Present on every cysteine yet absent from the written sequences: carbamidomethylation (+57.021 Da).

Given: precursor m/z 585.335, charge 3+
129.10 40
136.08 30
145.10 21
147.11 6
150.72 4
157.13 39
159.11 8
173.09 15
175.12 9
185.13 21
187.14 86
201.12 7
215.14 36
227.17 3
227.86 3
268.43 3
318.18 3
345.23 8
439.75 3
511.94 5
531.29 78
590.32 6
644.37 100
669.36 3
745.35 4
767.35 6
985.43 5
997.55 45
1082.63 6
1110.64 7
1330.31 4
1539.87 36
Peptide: TLLLRDGNNIIGEIGR - good
Chemical formula: C75H132N24O24; Cleavages seen: 6 of 15; Source protein: Uncharacterized protein (NVIE_028990, A0A060HPW6); Protein positions: 319-334; Order taken from the database: T1-L2, L3-N9, G12-E13, I14-G15
Marked peaks: 644.37: y6, 187.14: a2, 531.29: y5, 997.55: b9, 1539.87: y14, 215.14: b2, 175.12: y1, 345.23: y3, 1110.64: b10, 1082.63: a10, 227.17: internal-LL

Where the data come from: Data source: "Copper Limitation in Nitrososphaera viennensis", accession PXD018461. The sample was obtained from Nitrososphaera viennensis EN76. Sample conditions: strain: EN76; material: cells; treatment: copper limitation (TETA chelator); time: 13 days; extract: TRIzol protein extract. Peptides were produced with trypsin as the protease. Acquired on Q Exactive Plus. Fragment m/z values are singly charged equivalents where a charge could be assigned, and as recorded otherwise.